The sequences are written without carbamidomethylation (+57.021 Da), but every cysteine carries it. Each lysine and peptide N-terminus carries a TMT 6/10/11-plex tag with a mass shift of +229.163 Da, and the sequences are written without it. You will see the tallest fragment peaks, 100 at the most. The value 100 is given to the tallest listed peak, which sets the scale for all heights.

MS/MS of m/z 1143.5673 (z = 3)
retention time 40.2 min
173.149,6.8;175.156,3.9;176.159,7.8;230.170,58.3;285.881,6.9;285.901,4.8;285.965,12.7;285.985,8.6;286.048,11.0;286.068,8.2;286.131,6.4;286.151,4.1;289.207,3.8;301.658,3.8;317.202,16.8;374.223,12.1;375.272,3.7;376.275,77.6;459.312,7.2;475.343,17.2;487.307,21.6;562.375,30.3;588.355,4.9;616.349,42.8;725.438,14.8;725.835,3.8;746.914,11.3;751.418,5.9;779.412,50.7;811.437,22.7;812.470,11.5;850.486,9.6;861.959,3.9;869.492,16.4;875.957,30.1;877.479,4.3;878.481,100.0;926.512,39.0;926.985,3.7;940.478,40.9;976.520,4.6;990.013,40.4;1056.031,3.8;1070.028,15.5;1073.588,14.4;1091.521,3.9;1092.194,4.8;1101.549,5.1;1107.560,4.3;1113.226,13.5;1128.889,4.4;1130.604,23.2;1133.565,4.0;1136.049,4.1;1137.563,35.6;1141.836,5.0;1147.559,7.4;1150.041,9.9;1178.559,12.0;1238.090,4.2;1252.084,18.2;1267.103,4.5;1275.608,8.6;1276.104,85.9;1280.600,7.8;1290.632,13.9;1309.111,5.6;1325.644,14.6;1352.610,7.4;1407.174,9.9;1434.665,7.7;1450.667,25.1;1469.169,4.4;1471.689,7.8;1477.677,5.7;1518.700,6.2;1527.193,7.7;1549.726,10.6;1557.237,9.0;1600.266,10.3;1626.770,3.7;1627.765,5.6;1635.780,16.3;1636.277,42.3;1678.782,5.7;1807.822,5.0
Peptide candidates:
1. SGLEYVPCKEEEVCCGFGGSYSVK (0.99)
Modifications: only the fixed ones | Mass error: +2.7 ppm | Explained intensity: 79% | Bond coverage: 22 of 23 | Neutral mass: 3427.680 Da | Order not fixed by the main ion series: P7-C8
Identified fragments: 230.170 (cleaved tag) | 289.207 (a1) | 317.202 (b1) | 374.223 (b2) | 376.275 (y1) | 459.312 (a3) | 475.343 (y2) | 487.307 (b3) | 562.375 (y3) | 588.355 (a4) | 616.349 (b4) | 725.438 (y4) | 725.835 (y11^2) | 746.914 (b9^2) | 751.418 (a5) | 779.412 (b5) | 811.437 (b10^2) | 812.470 (y5) | 850.486 (a6) | 869.492 (y6) | 875.957 (b11^2) | 878.481 (b6) | 926.512 (y7) | 940.478 (b12^2) | 990.013 (b13^2) | 1070.028 (b14^2) | 1073.588 (y8) | 1130.604 (y9) | 1137.563 (parent-18^3) | 1147.559 (y16^2) | 1150.041 (b15^2) | 1178.559 (b16^2) | 1252.084 (b17^2) | 1267.103 (y18-18^2) | 1276.104 (y18^2) | 1280.600 (b18^2) | 1290.632 (y10) | 1309.111 (b19^2) | 1325.644 (y19^2) | 1407.174 (y20^2) | 1450.667 (y11) | 1469.169 (b22-17^2) | 1471.689 (y21^2) | 1477.677 (b22^2) | 1518.700 (b23-17^2) | 1527.193 (b23^2) | 1549.726 (y12) | 1678.782 (y13) | 1807.822 (y14)

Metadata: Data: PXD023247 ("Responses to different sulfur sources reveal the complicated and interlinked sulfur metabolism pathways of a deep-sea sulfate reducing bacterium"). The biological source of the sample is Oceanidesulfovibrio marinus. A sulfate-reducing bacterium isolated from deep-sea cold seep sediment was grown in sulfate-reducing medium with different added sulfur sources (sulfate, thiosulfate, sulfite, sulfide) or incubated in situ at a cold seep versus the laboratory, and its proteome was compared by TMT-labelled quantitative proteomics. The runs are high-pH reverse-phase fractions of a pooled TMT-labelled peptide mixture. Recorded for this sample: run type: fraction series; strain: CS1; material: cells. The digestion used trypsin. How were the spectra acquired? On Q Exactive Plus, using HCD.